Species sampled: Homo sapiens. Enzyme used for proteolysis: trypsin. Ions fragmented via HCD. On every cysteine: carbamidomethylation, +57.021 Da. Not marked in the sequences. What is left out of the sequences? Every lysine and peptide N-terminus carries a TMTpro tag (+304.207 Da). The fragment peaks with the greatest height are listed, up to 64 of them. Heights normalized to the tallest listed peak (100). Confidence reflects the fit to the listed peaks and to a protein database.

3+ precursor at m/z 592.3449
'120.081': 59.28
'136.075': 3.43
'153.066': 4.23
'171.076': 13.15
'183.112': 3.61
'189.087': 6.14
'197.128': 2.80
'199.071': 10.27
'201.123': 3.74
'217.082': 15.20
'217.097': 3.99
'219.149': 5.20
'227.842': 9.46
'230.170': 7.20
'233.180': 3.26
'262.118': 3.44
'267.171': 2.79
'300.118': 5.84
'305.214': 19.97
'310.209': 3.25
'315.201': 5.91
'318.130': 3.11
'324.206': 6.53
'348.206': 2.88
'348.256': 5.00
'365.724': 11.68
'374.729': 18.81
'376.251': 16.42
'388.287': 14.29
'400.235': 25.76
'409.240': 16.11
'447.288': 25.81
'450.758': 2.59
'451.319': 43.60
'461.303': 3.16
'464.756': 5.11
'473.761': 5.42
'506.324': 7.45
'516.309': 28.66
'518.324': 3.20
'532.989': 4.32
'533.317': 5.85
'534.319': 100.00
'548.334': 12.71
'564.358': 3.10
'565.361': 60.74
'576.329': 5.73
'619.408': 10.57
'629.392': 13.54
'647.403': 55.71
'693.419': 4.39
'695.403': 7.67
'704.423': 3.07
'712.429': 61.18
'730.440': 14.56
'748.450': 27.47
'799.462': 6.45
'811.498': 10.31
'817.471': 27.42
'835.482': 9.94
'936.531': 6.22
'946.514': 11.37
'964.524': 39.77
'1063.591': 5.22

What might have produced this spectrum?
AASITSEVFNK
Certainty: 0.99
Other possibilities: none found

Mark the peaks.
[(534.319, "b3"), (712.429, "y3"), (565.361, "y2"), (120.081, "immonium F"), (647.403, "b4"), (451.319, "y1"), (964.524, "b7"), (516.309, "b3-18"), (748.450, "b5"), (817.471, "b6-18"), (447.288, "b2"), (305.214, "whole tag"), (376.251, "b1"), (217.082, "internal SE"), (730.440, "b5-18"), (629.392, "b4-18"), (171.076, "internal TS-18"), (548.334, "y2-17"), (946.514, "b7-18"), (619.408, "a4"), (811.498, "y4"), (199.071, "internal SE-18"), (835.482, "b6"), (695.403, "y3-17"), (506.324, "a3"), (936.531, "a7"), (189.087, "internal TS"), (300.118, "internal TSE-18"), (1063.591, "b8"), (348.256, "a1"), (201.123, "internal SI"), (183.112, "internal SI-18"), (262.118, "internal FN"), (318.130, "internal TSE"), (348.206, "y3-17^2")]

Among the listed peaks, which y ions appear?
y1, y2, y3 and y4.

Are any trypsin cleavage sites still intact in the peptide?
No missed sites.

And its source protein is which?
FACT complex subunit SPT16 (SUPT16H, Q9Y5B9), residues 186 to 196.

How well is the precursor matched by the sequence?
The calculated m/z comes out at 592.3447, for an error of +0.4 ppm.